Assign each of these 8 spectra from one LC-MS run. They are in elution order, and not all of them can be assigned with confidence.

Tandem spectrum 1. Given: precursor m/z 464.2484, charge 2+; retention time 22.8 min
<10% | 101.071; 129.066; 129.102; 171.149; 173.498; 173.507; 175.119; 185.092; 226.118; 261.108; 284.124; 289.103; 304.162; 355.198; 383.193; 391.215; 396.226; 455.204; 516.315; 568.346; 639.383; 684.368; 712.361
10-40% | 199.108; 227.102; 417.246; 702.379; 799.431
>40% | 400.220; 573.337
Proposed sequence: GAPEGVIER [almost certain]
Backbone bonds with an ion: 7 of 8
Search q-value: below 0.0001
Order not fixed by the main ion series: G1-A2
Fragment matches:
175.119 y1
304.162 y2
417.246 y3
516.315 y4
573.337 y5
702.379 y6
799.431 y7
400.220 y7²⁺
129.066 b2
226.118 b3
684.368 y6-H2O
391.215 y7-H2O²⁺
101.071 a2
199.108 internal PE-CO
227.102 internal PE
284.124 internal PEG
383.193 internal PEGV

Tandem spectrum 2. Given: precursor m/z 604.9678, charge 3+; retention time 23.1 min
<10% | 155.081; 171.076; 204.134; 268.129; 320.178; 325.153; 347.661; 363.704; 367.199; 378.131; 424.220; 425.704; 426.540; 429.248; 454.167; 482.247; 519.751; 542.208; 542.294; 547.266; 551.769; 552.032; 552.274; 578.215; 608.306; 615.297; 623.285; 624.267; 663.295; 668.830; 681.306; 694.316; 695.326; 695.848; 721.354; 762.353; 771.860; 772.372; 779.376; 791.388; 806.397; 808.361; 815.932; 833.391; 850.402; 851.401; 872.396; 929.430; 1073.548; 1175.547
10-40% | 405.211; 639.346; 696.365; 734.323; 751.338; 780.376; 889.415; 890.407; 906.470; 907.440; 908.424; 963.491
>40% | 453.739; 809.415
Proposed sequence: no confident match

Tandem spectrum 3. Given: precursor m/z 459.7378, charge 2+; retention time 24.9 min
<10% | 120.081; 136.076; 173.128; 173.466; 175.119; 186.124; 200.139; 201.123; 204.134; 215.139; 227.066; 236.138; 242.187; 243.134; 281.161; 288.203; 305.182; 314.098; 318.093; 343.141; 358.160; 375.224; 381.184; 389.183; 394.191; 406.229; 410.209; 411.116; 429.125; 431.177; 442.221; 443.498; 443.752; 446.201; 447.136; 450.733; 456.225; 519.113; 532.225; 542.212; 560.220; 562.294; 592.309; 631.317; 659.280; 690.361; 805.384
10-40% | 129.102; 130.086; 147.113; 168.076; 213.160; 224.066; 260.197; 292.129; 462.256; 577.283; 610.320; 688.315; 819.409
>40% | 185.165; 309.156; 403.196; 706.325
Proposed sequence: unidentified
Seems to contain ions of: VLEDSDLK [z=2] - y1 147.113, b2 213.160, y2 260.197, y3 375.224, y4 462.256, y5 577.283, y6 706.325, y7 819.409

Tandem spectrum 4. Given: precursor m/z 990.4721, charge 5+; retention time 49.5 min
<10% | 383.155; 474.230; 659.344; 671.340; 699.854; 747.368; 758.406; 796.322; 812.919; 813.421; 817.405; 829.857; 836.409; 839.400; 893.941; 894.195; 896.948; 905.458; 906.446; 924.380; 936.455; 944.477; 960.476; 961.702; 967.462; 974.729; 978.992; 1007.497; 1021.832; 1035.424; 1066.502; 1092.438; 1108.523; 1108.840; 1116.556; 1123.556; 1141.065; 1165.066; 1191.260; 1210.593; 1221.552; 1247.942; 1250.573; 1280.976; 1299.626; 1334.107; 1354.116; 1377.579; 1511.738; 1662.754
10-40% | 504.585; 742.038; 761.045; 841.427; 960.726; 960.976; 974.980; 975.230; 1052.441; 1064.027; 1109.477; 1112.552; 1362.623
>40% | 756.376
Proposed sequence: no peptide assigned

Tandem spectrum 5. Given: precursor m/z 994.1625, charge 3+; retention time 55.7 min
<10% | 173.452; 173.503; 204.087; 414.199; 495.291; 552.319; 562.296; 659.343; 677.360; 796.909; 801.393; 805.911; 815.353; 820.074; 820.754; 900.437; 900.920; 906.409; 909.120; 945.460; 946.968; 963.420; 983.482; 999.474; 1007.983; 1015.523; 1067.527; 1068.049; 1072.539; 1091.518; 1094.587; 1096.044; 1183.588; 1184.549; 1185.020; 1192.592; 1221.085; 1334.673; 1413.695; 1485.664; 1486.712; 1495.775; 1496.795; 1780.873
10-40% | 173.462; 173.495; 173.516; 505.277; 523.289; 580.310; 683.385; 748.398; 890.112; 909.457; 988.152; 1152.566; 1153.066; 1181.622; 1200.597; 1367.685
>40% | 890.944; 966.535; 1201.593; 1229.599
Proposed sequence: no reliable match

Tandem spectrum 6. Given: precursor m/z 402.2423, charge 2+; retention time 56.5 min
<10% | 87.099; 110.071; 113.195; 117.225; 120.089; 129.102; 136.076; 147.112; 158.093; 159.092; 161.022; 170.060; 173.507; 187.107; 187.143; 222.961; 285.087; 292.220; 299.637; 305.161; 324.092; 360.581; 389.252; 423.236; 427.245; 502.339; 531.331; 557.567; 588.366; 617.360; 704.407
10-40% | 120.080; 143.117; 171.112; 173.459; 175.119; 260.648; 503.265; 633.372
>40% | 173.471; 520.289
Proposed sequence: GLIPFTR [more likely than not]
Fragment matches:
175.119 y1
423.236 y3
520.289 y4
260.648 y4²⁺
633.372 y5
171.112 b2
158.093 y1-NH3
503.265 y4-NH3
143.117 a2
120.080 F immonium

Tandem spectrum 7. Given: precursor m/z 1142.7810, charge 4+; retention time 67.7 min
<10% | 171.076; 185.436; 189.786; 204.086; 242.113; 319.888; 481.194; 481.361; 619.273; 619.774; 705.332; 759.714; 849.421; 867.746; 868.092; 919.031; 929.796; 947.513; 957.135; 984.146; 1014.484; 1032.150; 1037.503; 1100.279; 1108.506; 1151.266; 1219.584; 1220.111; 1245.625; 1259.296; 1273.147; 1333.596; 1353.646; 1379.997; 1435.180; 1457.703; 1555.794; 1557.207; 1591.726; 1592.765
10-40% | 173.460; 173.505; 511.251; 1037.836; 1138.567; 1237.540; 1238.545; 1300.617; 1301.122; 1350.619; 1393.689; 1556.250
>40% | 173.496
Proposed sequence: no peptide assigned

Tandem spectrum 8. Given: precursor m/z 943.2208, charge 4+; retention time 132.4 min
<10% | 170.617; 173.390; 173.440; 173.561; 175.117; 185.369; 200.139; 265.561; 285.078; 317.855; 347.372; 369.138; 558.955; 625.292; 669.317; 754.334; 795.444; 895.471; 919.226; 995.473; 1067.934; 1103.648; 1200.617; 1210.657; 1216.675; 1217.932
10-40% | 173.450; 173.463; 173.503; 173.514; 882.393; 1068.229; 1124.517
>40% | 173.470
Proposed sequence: LSELEDLLPSRPEVPNIIGDTEEVELQEFDSTR [about even]
Fragment matches:
175.117 y1
625.292 y5
754.334 y6
882.393 y7
995.473 y8
1124.517 y9
895.471 b16²⁺
1200.617 b22-H2O²⁺

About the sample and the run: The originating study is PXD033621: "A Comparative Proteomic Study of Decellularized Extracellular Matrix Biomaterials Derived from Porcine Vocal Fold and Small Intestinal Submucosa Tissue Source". Species sampled: Sus scrofa. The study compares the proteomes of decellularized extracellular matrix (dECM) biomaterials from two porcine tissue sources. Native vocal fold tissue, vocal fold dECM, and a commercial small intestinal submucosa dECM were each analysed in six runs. The proteins had been digested by trypsin. The measurements were made on Orbitrap Fusion.